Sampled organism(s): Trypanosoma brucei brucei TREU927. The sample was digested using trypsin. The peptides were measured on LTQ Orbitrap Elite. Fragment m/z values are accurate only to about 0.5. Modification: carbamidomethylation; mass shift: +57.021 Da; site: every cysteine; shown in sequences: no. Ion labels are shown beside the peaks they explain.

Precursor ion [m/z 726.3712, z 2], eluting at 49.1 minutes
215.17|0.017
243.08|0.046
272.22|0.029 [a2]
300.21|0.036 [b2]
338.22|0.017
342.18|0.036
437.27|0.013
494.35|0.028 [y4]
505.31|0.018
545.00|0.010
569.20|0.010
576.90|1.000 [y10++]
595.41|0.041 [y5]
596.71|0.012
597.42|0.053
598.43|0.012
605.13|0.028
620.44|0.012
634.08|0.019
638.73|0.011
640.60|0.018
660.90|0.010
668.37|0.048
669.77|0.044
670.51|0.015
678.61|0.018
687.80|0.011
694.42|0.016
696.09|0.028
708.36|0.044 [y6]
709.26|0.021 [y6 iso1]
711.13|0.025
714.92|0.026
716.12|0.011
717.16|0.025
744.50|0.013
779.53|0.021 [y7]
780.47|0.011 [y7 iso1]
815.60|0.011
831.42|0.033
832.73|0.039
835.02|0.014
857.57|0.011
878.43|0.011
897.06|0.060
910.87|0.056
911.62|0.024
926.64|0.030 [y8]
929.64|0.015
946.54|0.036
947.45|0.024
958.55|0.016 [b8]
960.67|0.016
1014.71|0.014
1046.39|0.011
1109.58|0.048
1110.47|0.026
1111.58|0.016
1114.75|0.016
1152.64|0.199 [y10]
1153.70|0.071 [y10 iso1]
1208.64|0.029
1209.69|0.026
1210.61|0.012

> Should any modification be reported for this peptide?
Yes, modified as follows: oxidation on M5.

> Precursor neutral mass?
In daltons, 1450.728, from (m/z − 1.00728) × 2.

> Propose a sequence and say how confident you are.
1. LWPEM(+15.99)AITGVYR (0.99)

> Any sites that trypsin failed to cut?
None.

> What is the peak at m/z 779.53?
Ion y7 is the peak at m/z 779.53: the last 7 residues (AITGVYR), charge 1+.

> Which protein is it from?
Large ribosomal subunit protein mL43 (Tb04.3I12.430, Q583E5), residues 51 to 62.